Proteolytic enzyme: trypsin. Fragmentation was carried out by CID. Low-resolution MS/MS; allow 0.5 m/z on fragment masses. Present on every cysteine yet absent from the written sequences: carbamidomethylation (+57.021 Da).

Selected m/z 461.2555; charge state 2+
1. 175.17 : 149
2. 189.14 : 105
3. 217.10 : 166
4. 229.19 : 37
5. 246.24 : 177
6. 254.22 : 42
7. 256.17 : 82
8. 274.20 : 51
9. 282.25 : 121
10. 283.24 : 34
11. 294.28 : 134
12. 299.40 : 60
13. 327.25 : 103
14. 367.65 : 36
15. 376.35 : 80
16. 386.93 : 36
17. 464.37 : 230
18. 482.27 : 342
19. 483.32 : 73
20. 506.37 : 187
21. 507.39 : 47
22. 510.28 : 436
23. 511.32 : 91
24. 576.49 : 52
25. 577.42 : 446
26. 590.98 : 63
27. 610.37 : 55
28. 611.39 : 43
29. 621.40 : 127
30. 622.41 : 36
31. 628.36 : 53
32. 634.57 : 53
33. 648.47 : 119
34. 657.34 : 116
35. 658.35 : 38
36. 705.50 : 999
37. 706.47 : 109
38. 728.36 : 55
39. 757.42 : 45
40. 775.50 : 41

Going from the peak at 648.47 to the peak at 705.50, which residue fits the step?
The difference is 57.03, which corresponds to glycine (G), residue mass 57.02.

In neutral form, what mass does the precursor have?
It comes to 920.496 Da, via (m/z − 1.00728) × 2.

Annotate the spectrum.
294.28	y2+ +FK
464.37	y4+ +GL
577.42	y5+ +L
648.47	y6+ +A
705.50	y7+ +G
217.10	b2+ +DT
274.20	b3+ +G
628.36	b7+
775.50	b8+ +F
256.17	b3-H2O+
327.25	b4-H2O+
610.37	b7-H2O+
757.42	b8-H2O+
189.14	a2+
246.24	a3+
706.47	y7+ M+1

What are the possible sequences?
DTGALGLFK
Probability: 99%

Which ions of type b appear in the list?
b2, b3, b7 and b8.